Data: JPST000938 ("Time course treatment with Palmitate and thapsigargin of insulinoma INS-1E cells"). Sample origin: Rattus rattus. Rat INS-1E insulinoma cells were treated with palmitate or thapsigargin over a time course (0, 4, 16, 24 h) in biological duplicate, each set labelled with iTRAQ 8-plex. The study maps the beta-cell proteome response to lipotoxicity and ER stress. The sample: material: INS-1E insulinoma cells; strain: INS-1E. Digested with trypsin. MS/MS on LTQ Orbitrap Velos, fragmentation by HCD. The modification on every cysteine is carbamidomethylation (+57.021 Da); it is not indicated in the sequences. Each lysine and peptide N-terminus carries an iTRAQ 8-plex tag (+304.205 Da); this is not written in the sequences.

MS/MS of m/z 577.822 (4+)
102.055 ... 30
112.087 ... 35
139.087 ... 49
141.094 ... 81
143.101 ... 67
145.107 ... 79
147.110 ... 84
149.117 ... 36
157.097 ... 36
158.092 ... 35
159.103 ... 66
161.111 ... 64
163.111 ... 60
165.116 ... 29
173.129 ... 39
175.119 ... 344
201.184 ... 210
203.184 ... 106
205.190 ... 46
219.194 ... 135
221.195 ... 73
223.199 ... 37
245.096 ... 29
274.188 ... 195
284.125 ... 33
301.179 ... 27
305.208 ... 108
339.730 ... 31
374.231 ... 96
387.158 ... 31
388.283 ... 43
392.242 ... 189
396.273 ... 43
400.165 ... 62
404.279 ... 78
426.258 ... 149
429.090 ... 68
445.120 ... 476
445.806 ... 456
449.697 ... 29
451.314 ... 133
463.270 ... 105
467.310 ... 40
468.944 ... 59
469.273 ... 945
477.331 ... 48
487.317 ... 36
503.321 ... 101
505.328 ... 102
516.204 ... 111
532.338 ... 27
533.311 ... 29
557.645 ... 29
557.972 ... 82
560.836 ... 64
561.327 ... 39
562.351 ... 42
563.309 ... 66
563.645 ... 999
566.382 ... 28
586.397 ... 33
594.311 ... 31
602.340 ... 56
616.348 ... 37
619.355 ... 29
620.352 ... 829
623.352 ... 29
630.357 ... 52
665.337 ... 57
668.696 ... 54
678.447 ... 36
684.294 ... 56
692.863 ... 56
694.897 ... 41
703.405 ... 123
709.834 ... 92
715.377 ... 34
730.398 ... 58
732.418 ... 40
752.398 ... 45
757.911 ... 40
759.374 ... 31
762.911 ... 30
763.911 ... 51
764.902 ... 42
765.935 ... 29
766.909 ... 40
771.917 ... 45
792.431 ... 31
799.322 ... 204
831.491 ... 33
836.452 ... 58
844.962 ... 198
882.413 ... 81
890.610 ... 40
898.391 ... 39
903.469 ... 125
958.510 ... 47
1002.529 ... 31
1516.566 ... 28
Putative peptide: SLDPADERDDVLAKR, probability 99%
Mods: only the fixed ones; Molecular formula: C84[13C]14H166N28[15N]2O33; Calculated mass: 2307.2644 Da; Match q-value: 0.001; Precursor neutral mass: 2307.259 Da; Order not shown by the fragments: P4-D6, A13-K14
Peak labels:
E immonium: 102.055
R-NH3 immonium: 112.087
y1-NH3: 158.092
y1: 175.119
internal-DPA: 284.125
tag ion: 305.208
y3++: 339.730
internal-RDD: 387.158
b1: 392.242
y4++: 396.273
y8+++: 426.258
y5++: 445.806
y9+++: 469.273
a2: 477.331
b2-H2O: 487.317
y6++: 503.321
b2: 505.328
internal-DERD: 516.204
y7++: 560.836
y7++ 13C: 561.327
y12+++: 563.645
b3-H2O: 602.340
b3: 620.352
y3: 678.447
internal-PADERD: 684.294
y9-NH3++: 694.897
y9++: 703.405
b10++: 709.834
y10-NH3++: 752.398
b11++: 759.374
y12-NH3++: 836.452
y12++: 844.962
y5: 890.610
b6: 903.469